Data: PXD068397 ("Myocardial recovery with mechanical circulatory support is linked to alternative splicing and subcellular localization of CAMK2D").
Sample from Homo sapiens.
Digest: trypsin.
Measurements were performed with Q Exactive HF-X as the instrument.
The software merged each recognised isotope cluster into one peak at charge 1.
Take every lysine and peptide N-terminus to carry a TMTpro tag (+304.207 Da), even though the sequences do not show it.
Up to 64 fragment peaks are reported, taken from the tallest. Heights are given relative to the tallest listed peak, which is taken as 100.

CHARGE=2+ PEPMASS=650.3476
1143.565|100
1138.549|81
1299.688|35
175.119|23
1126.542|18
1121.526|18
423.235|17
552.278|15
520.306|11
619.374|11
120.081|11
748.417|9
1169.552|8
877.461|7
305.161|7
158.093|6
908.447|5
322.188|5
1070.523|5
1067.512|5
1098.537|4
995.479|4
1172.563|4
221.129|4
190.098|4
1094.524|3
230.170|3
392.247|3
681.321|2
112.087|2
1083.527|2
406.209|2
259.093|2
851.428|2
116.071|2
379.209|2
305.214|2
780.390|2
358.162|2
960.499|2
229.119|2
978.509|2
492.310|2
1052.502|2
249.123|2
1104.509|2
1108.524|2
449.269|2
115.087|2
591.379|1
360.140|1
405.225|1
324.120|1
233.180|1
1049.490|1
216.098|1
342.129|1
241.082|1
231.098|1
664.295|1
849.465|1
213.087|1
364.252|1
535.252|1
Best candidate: SGAVEETFR
Assignment confidence: 99%
Elemental formula: C50[13C]7H91N13[15N]2O19; Precursor mass error: +1.2 ppm; Share of listed intensity explained: 41%; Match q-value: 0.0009; Protein: Hydroxysteroid dehydrogenase-like protein 2 (HSDL2, Q6YN16); Precursor neutral mass: 1298.681 Da
Marked peaks: {"y1": 175.119, "y2": 322.188, "y3": 423.235, "y4": 552.278, "y5": 681.321, "y6": 780.390, "y7": 851.428, "y8": 908.447, "b1": 392.247, "b2": 449.269, "b3": 520.306, "b4": 619.374, "b5": 748.417, "b6": 877.461, "b7": 978.509, "y1-NH3": 158.093, "y2-NH3": 305.161, "y3-H2O": 405.225, "y3-NH3": 406.209, "y4-NH3": 535.252, "y5-NH3": 664.295, "b7-H2O": 960.499, "a1": 364.252, "a3": 492.310, "a4": 591.379, "a6": 849.465, "parent": 1299.688, "internal EET-H2O": 342.129, "internal VEE": 358.162, "internal EET": 360.140, "imm(R-NH3)": 112.087, "imm(F)": 120.081, "intact tag": 305.214}